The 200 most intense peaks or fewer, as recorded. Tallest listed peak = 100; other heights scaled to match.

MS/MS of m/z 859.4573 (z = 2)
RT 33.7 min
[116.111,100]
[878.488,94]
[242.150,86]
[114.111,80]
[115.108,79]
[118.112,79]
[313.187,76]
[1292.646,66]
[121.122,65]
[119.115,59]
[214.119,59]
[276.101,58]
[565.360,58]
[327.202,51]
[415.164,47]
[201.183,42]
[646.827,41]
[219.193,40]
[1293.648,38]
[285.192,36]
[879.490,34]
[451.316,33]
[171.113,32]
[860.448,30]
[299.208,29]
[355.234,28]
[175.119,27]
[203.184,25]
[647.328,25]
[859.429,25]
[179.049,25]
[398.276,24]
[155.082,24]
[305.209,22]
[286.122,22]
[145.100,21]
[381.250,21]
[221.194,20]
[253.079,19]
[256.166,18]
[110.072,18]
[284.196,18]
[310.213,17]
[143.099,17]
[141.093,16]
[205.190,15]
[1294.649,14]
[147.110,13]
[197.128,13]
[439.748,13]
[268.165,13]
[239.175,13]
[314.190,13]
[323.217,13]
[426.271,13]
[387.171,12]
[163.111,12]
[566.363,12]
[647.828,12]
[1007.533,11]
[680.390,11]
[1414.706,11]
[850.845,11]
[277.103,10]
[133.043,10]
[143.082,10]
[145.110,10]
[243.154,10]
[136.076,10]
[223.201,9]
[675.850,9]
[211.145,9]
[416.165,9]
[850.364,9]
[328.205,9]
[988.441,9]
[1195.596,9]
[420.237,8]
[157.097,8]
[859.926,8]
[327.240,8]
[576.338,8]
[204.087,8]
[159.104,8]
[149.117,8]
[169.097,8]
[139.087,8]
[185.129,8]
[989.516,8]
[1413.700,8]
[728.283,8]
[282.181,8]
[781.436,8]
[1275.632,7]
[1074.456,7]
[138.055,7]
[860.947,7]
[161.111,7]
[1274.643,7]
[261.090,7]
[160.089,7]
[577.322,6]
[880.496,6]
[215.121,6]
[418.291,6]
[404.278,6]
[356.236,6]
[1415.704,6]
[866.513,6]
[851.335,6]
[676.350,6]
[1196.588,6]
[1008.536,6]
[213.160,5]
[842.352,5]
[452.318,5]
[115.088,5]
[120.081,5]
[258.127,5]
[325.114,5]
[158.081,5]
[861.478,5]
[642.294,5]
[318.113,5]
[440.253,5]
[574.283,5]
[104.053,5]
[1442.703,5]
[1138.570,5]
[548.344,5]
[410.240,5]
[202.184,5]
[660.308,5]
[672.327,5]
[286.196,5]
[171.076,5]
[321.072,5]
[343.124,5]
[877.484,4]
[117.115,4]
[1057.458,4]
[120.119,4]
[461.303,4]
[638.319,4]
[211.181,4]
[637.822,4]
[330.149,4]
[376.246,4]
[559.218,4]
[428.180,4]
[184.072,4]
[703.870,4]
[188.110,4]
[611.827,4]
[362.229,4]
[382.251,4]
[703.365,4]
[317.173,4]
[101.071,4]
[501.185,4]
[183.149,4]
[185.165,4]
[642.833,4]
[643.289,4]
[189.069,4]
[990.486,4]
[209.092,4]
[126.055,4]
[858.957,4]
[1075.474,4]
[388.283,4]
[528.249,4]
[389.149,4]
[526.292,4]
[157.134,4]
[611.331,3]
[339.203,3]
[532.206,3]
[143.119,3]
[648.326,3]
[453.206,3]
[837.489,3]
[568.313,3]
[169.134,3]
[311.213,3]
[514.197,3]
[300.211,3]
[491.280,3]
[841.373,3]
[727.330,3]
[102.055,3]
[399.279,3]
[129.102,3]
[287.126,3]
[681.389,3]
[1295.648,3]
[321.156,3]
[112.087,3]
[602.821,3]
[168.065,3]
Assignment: VAAALPGMEPTDNK[iTRAQ8plex]
Probability correct: 99%
Mods: an iTRAQ 8-plex tag on K14; Explained intensity: 56%; Bonds covered: 12 of 13; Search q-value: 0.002; Neutral mass: 1716.900 Da
Peaks accounted for:
102.055: imm. E
104.053: imm. M
114.111: reporter
115.108: reporter
116.111: reporter
117.115: reporter
118.112: reporter
119.115: reporter
120.119: reporter
121.122: reporter
143.119: a2
171.113: b2
214.119: int AAA
215.121: int AAA iso1
242.150: b3
243.154: b3 iso1
256.166: int AAL
268.165: int LPG
282.181: int ALP
285.192: a4
286.122: int PGM
286.196: a4 iso1
287.126: int PGM iso1
313.187: b4
314.190: b4 iso1
318.113: int GME
327.202: int AAAL
328.205: int AAAL iso1
339.203: int ALPG
398.276: a5
399.279: a5 iso1
415.164: int PGME
416.165: int PGME iso1
426.271: b5
428.180: int PTDN
451.316: y1
452.318: y1 iso1
565.360: y2
566.363: y2 iso1
637.822: y9-H2O^2
638.319: y9-NH3^2
646.827: y9^2
647.328: y9^2 iso1
647.828: y9^2 iso2
648.326: y9^2 iso3
680.390: y3
681.389: y3 iso1
703.365: y10^2
703.870: y10^2 iso1
781.436: y4
878.488: y5
879.490: y5 iso1
880.496: y5 iso2
989.516: y6-H2O
1007.533: y6
1008.536: y6 iso1
1138.570: y7
1195.596: y8
1274.643: y9-H2O
1292.646: y9
1293.648: y9 iso1
1294.649: y9 iso2
1295.648: y9 iso3

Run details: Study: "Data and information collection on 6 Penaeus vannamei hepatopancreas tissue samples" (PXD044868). Sample source (organism): Penaeus vannamei. Experimental condition: material: hepatopancreas; treatment: white spot syndrome virus infection; time: 12 h post infection. Proteolytic enzyme: trypsin. Which instrument? Q Exactive HF.